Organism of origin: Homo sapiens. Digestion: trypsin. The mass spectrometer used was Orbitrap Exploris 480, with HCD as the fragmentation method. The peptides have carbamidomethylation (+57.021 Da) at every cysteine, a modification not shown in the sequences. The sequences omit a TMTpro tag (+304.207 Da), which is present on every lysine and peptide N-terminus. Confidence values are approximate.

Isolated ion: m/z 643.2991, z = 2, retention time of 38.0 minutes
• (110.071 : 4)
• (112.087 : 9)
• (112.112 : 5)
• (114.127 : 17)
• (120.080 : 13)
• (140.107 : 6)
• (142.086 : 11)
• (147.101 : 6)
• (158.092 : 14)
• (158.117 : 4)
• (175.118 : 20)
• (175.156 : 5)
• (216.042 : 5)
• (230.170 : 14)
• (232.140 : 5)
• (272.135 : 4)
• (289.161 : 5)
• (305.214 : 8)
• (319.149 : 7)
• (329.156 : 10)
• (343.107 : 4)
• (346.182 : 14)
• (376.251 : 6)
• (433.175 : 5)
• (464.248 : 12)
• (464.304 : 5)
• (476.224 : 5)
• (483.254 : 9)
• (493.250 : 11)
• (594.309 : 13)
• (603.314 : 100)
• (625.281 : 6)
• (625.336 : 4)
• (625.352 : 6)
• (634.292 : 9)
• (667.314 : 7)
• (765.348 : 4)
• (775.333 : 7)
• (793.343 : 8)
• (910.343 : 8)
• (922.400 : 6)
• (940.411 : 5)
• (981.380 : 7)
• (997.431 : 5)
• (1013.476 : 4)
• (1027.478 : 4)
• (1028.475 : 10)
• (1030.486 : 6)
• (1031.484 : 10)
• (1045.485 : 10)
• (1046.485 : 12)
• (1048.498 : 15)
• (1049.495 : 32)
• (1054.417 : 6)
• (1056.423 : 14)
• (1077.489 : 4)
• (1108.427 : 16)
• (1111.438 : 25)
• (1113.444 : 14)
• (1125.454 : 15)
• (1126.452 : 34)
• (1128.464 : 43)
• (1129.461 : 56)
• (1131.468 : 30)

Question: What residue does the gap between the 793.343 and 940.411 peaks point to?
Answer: Taking the difference yields 147.068, in agreement with phenylalanine (F), residue mass 147.068.

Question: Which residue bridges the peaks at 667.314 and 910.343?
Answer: A difference of 243.029 is observed; it matches tyrosine (Y) with phosphorylation, residue mass 243.030.

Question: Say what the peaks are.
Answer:
112.087: R-NH3 immonium
120.080: F immonium
158.092: y1-NH3
175.118: y1
216.042: Y(ph) immonium
232.140: y2
272.135: y3-NH3
289.161: y3
305.214: cleaved tag
329.156: y4-NH3
346.182: y4
376.251: b1
476.224: y5-NH3
493.250: y5
594.309: prec-H3PO4(2+)
634.292: prec-H2O(2+)
667.314: y7
765.348: a4
775.333: b4-H2O
793.343: b4
910.343: y8
922.400: b5-H2O
940.411: b5
997.431: b6

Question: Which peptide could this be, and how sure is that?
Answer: AY[+79.9663]SSFGGGR 99%

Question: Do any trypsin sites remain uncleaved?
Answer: The peptide contains none.

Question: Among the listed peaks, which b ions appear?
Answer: b1, b4, b5 and b6.

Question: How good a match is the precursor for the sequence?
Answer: The calculated m/z equals 643.2985; accordingly, the error equals +0.9 ppm.

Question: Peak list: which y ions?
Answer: y1, y2, y3, y4, y5, y7 and y8.